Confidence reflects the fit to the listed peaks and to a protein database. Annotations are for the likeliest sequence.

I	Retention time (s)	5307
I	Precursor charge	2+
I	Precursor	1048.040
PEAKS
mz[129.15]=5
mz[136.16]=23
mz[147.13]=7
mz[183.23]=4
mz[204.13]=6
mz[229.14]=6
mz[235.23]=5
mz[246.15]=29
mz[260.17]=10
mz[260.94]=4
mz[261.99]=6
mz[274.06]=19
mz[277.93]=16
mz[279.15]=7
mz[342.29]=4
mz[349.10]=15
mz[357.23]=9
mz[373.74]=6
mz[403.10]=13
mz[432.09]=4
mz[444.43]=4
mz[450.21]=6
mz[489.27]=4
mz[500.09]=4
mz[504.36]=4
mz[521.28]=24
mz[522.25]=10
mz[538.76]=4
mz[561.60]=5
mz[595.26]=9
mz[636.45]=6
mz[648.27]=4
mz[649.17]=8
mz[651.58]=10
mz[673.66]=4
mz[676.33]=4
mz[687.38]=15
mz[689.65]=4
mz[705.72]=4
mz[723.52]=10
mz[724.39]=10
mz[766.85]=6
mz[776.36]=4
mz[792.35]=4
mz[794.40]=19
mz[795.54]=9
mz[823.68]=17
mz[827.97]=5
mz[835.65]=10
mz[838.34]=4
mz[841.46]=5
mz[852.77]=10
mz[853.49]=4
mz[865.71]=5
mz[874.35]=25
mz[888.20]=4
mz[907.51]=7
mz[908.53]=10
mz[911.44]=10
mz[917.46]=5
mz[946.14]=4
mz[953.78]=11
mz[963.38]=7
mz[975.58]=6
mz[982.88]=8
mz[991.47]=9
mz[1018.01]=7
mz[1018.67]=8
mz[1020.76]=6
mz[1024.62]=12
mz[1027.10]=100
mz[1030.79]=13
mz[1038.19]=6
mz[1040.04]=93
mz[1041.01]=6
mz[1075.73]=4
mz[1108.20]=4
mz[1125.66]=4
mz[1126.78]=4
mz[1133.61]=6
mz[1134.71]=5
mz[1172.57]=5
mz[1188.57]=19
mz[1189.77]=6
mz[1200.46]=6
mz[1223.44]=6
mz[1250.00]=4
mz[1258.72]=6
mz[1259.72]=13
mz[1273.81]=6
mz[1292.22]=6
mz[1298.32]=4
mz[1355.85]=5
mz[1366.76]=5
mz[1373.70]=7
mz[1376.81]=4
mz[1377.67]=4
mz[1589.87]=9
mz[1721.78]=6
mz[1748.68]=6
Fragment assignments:
y1 147.13
y2 260.17
y4 521.28
y5 636.45
y6 723.52
y7 794.40
y8 907.51
y10 1133.61
y12 1376.81
y15^2 823.68
y16^2 874.35
y18^2 991.47
b2 277.93
b3 349.10
b4 450.21
b11 1188.57
b12^2 651.58
b16 1721.78
y1-H2O 129.15
y3-NH3 357.23
y7-H2O 776.36
b4-H2O 432.09
b5-H2O 489.27
imm Y 136.16
y4 isotope 522.25
y7 isotope 795.54
b11 isotope 1189.77
y12 isotope 1377.67
Putative peptide: (+43.01)-AYATGPDKDLLLASDFNIK - 85% or something else - 15%
Modified residues: carbamylation on the N-terminus; Elemental formula: C94H147N23O31; Cleavages seen: 14 of 18; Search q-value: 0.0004

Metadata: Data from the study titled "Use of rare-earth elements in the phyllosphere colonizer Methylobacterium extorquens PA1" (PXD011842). The sample was prepared from Methylorubrum extorquens PA1. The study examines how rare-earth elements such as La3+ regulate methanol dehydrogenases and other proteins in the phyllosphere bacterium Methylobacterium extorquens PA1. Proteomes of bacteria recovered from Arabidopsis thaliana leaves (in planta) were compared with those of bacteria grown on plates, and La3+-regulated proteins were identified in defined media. Experimental condition: strain: PA1; material: bacterial cells. The digest was prepared with trypsin. The mass spectrometer used was Orbitrap Fusion, with HCD as the fragmentation method. Fragments were measured at unit resolution, so match them within 0.5 m/z.